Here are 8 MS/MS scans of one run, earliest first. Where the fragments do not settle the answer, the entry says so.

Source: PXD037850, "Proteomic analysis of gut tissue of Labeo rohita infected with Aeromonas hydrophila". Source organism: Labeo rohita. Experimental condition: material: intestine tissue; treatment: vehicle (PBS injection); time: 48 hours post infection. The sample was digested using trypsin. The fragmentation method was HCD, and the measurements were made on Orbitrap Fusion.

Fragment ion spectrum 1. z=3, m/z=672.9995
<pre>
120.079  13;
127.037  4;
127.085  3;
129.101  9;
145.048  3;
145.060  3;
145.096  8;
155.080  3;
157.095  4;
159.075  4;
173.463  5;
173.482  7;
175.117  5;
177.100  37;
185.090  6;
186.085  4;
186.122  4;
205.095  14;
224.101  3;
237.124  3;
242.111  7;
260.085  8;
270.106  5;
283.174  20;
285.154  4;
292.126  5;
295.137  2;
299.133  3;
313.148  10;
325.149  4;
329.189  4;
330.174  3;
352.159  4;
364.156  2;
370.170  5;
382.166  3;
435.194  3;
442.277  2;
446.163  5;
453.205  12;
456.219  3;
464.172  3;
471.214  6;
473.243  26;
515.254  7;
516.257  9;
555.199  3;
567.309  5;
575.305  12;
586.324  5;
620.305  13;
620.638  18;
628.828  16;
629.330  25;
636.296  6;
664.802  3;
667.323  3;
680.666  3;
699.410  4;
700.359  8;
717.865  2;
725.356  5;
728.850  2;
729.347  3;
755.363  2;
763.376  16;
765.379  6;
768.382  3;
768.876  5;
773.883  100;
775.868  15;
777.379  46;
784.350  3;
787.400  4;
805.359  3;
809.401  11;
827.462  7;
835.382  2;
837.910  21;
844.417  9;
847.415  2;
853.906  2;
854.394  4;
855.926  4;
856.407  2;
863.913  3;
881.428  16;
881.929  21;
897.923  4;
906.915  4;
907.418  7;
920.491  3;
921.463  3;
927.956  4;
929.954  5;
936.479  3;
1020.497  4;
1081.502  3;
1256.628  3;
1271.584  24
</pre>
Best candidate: TGPSGAPGQDGRP[Oxidation]GPP[Oxidation]GPVGAR
Match probability: 0.25
Not ruled out: TGPSGAPGQDGRPGP[Oxidation]P[Oxidation]GPVGAR 0.05; TGPSGAPGQDGRPGPP[Oxidation]GP[Oxidation]VGAR 0.05
Positional isomers that this scan does not fully resolve.
Explained peaks for the first candidate: 175.117: y1, 936.479: y10, 575.305: y12++, 725.356: y15++, 773.883: y16++, 809.401: y17++, 837.910: y18++, 881.428: y19++, 929.954: y20++, 620.305: y20+++, 159.075: b2, 471.214: b6, 325.149: b4-H2O, 382.166: b5-H2O, 453.205: b6-H2O, 667.323: parent-NH3+++, 224.101: int. GPS-H2O, 242.111: int. GPS, 299.133: int. GPSG, 313.148: int. PSGA, 620.638: y20+++ M+1, 881.929: y19++ M+1

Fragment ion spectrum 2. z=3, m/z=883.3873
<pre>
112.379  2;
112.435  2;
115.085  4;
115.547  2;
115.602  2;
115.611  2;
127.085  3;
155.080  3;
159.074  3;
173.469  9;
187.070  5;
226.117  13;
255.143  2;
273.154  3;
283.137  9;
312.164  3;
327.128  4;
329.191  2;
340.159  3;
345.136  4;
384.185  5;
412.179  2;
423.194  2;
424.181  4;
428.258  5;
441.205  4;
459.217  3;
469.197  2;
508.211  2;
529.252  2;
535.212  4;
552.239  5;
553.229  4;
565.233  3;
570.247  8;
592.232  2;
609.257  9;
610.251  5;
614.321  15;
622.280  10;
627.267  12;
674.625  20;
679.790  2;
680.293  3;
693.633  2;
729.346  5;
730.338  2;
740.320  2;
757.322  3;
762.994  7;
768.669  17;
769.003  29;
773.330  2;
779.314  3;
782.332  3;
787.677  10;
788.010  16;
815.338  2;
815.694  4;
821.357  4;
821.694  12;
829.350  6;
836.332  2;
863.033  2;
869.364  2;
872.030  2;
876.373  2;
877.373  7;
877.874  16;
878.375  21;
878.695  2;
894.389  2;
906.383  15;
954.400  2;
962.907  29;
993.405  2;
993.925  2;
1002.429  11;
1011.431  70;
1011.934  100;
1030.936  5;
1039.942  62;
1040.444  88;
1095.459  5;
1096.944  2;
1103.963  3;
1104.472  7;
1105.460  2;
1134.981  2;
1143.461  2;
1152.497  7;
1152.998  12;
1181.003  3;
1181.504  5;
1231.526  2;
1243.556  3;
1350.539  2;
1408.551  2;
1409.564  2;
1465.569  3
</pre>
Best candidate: GETGPQGPP[Oxidation]GPP[Oxidation]GEDGERGDDGEVGPR
Match probability: 0.70
Not ruled out: none in contention
Explained peaks: 329.191: y3, 428.258: y4, 614.321: y6, 729.346: y7, 529.252: y10++, 1243.556: y12, 622.280: y12++, 679.790: y13++, 829.350: y16++, 877.874: y17++, 906.383: y18++, 962.907: y19++, 1011.431: y20++, 1039.942: y21++, 1103.963: y22++, 1152.497: y23++, 1181.003: y24++, 787.677: y24+++, 1231.526: y25++, 821.357: y25+++, 187.070: b2, 345.136: b4, 570.247: b6, 627.267: b7, 894.389: b10, 1104.472: b12, 255.143: y2-NH3, 312.164: y3-NH3, 869.364: y17-NH3++, 954.400: y19-NH3++, 1002.429: y20-H2O++, 1030.936: y21-H2O++, 1095.459: y22-NH3++, 327.128: b4-H2O, 424.181: b5-H2O, 552.239: b6-H2O, 609.257: b7-H2O, 876.373: b10-H2O, 159.074: a2, 877.373: parent-H2O+++, 127.085: int. GP-CO, 155.080: int. GP, 226.117: int. PQ, 283.137: int. GPQ, 340.159: int. GPQG, 384.185: int. TGPQ, 680.293: y13++ M+1, 788.010: y24+++ M+1, 821.694: y25+++ M+1, 878.375: y17++ M+1, 1011.934: y20++ M+1, 1040.444: y21++ M+1, 1152.998: y23++ M+1, 1181.504: y24++ M+1

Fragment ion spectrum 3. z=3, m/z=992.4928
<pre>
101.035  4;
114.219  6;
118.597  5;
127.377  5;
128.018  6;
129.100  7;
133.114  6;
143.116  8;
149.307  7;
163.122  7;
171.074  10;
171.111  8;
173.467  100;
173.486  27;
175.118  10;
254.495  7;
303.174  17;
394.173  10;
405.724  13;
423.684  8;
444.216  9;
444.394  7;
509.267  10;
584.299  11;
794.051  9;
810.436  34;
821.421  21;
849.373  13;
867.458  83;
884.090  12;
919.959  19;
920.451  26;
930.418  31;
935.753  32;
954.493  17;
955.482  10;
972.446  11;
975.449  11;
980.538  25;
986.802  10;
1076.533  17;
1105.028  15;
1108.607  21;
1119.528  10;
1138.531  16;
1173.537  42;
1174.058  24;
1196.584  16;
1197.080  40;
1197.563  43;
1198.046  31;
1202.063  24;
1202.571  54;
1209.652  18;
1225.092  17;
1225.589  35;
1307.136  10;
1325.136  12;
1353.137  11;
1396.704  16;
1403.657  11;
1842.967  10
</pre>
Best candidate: GLTGPTGP[Oxidation]SGPSGAP[Oxidation]GEKGETGAIGPP[Oxidation]GLTGPR
Match probability: 0.15
Not ruled out: GLTGPTGPSGP[Oxidation]SGAP[Oxidation]GEKGETGAIGPP[Oxidation]GLTGPR 0.15
Positional isomers that this scan does not fully resolve.
Explained peaks for the first candidate: 175.118: y1, 810.436: y8, 405.724: y8++, 867.458: y9, 980.538: y10, 1108.607: y12, 1209.652: y13, 1196.584: y26++, 1225.092: y27++, 171.111: b2, 584.299: b7, 509.267: b6-H2O, 920.451: b11-H2O, 143.116: a2, 986.802: parent-NH3+++, 1197.080: y26++ M+1, 1225.589: y27++ M+1

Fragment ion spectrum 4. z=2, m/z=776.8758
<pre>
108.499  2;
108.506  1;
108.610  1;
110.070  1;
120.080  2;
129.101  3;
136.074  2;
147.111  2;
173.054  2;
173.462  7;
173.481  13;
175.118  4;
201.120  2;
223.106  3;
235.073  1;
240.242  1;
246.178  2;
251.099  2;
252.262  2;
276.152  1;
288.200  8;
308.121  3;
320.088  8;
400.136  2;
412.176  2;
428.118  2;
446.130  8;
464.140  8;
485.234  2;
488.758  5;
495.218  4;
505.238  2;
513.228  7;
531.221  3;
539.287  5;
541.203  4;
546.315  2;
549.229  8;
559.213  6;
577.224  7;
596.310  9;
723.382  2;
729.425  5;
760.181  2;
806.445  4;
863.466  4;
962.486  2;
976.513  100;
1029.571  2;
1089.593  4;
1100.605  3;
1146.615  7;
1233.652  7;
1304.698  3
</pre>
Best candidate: DGM[Oxidation]SGLP[Oxidation]GPIGPP[Oxidation]GPR
Match probability: 0.65
Not ruled out: none in contention
Explained peaks: 175.118: y1, 539.287: y5, 596.310: y6, 806.445: y8, 863.466: y9, 976.513: y10, 488.758: y10++, 1089.593: y11, 1146.615: y12, 1233.652: y13, 173.054: b2, 320.088: b3, 464.140: b5, 577.224: b6, 446.130: b5-H2O, 513.228: b6-CH4SO, 559.213: b6-H2O, 549.229: a6, 235.073: int. M[Oxidation]S

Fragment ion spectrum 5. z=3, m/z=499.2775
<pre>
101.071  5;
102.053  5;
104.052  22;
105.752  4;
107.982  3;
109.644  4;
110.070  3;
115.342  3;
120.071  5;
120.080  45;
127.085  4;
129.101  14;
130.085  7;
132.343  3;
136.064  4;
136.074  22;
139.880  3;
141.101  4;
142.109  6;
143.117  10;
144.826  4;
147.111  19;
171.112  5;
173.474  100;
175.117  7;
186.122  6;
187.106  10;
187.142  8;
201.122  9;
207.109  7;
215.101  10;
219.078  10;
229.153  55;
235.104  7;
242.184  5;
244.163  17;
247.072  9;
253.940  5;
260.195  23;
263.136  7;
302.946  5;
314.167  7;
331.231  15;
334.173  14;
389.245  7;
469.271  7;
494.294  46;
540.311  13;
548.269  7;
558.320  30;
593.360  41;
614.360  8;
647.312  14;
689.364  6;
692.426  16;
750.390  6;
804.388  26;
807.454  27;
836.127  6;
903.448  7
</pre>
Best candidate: [Carbamidomethyl]-KTVTAMDVVYALK
Match probability: 0.80
Not ruled out: K[Carbamidomethyl]TVTAMDVVYALK 0.10
Positional isomers that this scan does not fully resolve.
Explained peaks for the first candidate: 147.111: y1, 260.195: y2, 331.231: y3, 494.294: y4, 593.360: y5, 692.426: y6, 807.454: y7, 186.122: b1, 558.320: b5, 689.364: b6, 804.388: b7, 903.448: b8, 129.101: y1-H2O, 130.085: y1-NH3, 242.184: y2-H2O, 469.271: b4-H2O, 540.311: b5-H2O, 187.106: int. DV-CO, 201.122: int. TV, 207.109: int. YA-CO, 215.101: int. DV, 219.078: int. MD-CO, 235.104: int. YA, 247.072: int. MD, 263.136: int. VY, 314.167: int. DVV, 334.173: int. VYA, 104.052: immonium M, 136.074: immonium Y

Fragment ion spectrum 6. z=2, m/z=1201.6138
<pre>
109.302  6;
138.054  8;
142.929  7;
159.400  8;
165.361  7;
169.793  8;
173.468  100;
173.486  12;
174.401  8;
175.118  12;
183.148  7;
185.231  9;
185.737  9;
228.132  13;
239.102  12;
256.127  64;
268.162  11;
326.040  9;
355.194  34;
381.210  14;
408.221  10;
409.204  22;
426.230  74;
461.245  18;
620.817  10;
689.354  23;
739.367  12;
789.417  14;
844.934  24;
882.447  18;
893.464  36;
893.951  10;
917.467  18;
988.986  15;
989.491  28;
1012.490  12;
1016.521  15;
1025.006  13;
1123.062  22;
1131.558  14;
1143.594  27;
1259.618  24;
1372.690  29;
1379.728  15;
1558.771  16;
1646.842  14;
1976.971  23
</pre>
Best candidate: [Carbamidomethyl]-TPVAPSFSSVIQDVEVVEGSAAR
Match probability: 0.60
Not ruled out: none in contention
Explained peaks: 175.118: y1, 461.245: y5, 689.354: y7, 917.467: y9, 1016.521: y10, 1131.558: y11, 1259.618: y12, 1372.690: y13, 1558.771: y15, 1976.971: y19, 988.986: y19++, 256.127: b2, 355.194: b3, 426.230: b4, 1143.594: b11, 408.221: b4-H2O, 739.367: b7-H2O, 1012.490: b10-H2O, 228.132: a2, 268.162: int. PVA, 989.491: y19++ M+1

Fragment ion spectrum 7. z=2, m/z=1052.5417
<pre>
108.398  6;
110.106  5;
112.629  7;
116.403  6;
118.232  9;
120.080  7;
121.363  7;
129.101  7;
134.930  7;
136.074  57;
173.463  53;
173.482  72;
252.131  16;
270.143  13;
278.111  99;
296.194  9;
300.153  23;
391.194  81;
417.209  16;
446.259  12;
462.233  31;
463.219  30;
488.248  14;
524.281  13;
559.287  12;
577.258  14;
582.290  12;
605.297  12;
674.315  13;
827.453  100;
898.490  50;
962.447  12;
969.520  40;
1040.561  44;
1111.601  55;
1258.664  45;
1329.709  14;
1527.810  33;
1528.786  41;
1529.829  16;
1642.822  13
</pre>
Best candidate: [Carbamyl]-AYLADPTAFAAAAPAAAAAEVK
Match probability: 0.85
Not ruled out: none in contention
Error: +2.5 ppm
Protein match: 60S acidic ribosomal protein P0 (ROHU_005327, A0A498NCF3)
Protein positions: 267-288
Explained peaks: 446.259: y4, 827.453: y9, 898.490: y10, 969.520: y11, 1040.561: y12, 1111.601: y13, 1258.664: y14, 1329.709: y15, 1527.810: y17, 1642.822: y18, 278.111: b2, 391.194: b3, 462.233: b4, 577.258: b5, 674.315: b6, 129.101: y1-H2O, 252.131: int. PTA-H2O, 270.143: int. PTA, 300.153: int. LAD, 417.209: int. PTAF, 488.248: int. PTAFA, 559.287: int. PTAFAA, 120.080: immonium F, 136.074: immonium Y

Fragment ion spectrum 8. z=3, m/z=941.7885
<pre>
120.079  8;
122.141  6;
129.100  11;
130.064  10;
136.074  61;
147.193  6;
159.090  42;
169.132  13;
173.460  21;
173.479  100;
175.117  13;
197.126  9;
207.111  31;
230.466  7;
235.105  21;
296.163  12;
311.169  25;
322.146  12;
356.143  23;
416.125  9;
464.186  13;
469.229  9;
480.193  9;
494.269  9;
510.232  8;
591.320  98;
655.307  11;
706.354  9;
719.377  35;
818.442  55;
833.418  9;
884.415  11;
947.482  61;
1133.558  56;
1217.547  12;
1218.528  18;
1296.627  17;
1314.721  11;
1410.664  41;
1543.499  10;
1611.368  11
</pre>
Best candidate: SFYN[Deamidated]GISLYGNPVNYWEVQPATFR
Match probability: 0.75
Not ruled out: SFYNGISLYGN[Deamidated]PVNYWEVQPATFR 0.10
Explained peaks for the first candidate: 175.117: y1, 494.269: y4, 591.320: y5, 296.163: y5++, 719.377: y6, 818.442: y7, 947.482: y8, 1133.558: y9, 1296.627: y10, 1410.664: y11, 235.105: b2, 1217.547: b11, 207.111: a2, 169.132: int. PV-CO, 197.126: int. PV, 311.169: int. NPV, 464.186: int. NYW, 120.079: immonium F, 136.074: immonium Y, 159.090: immonium W